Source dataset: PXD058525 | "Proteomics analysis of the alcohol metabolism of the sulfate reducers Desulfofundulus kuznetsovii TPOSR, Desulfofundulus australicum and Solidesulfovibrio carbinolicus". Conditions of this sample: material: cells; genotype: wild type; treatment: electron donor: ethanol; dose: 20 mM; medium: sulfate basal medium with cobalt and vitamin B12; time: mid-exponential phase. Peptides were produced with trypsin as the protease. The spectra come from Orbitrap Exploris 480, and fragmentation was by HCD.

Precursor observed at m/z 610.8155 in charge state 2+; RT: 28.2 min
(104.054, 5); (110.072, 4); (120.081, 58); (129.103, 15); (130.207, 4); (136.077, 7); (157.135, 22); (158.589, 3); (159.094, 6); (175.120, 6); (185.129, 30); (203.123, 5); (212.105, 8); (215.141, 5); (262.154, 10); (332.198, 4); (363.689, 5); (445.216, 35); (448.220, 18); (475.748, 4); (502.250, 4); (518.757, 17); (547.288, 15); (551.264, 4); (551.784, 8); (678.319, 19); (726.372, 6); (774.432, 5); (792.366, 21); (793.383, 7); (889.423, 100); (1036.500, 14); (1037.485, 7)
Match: ALFPNMVGESR [99%]
Explained intensity: 79% | Backbone bonds with an ion: 8 of 10 | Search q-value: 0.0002 | Source protein: Sigma-54-dependent Fis family transcriptional regulator (C3Y92_17035, A0A4P6HNL9) | Neutral mass: 1219.616 Da
Interpreted peaks:
889.423: y8
120.081: immonium F
445.216: y8++
185.129: b2
157.135: a2
792.366: y7
678.319: y6
448.220: y4
518.757: y9++
547.288: y5
1036.500: y9
262.154: y2
212.105: PN internal
175.120: y1
104.054: immonium M
332.198: b3